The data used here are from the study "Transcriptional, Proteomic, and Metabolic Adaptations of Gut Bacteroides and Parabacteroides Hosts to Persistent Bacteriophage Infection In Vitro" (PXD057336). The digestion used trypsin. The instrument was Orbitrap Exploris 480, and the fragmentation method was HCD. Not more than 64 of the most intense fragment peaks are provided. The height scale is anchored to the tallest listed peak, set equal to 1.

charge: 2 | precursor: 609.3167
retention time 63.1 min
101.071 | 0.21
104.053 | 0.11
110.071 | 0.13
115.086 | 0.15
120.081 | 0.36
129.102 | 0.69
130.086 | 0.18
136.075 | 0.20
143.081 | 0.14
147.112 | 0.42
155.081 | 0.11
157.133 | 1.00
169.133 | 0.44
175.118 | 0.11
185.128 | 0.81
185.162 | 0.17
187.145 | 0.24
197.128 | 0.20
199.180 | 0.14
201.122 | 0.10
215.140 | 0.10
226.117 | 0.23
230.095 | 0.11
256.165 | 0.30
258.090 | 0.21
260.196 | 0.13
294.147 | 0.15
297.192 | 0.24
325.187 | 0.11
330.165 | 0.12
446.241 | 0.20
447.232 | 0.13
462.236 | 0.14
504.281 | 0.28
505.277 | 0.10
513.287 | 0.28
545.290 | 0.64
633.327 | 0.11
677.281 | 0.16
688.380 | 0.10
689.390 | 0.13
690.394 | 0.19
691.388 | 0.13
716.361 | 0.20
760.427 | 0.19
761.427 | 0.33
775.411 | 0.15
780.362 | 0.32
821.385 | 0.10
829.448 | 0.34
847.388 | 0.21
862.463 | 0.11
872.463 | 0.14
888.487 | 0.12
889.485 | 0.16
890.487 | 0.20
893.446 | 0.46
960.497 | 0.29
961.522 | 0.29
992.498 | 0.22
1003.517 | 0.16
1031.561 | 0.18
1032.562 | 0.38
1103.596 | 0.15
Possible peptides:
1. AGPVLM(+15.99)EPIM(+15.99)K | 99%
Mods: oxidation on M6 and oxidation on M10
Elemental formula: C53H92N12O16S2
Monoisotopic mass: 1216.6196 Da
Precursor neutral mass: 1216.619 Da
Order not fixed by the main ion series: A1-G2, P8-I9
Labelled peaks: y1 (147.112), y2 (294.147), y4 (504.281), y5 (633.327), y6 (780.362), y7 (893.446), y7^2 (447.232), y8 (992.498), y9^2 (545.290), b3 (226.117), b4 (325.187), y1-H2O (129.102), y1-NH3 (130.086), y6-CH4SO (716.361), y7-CH4SO (829.448), y9-CH4SO^2 (513.287), a2 (101.071), a4 (297.192), imm. M (104.053)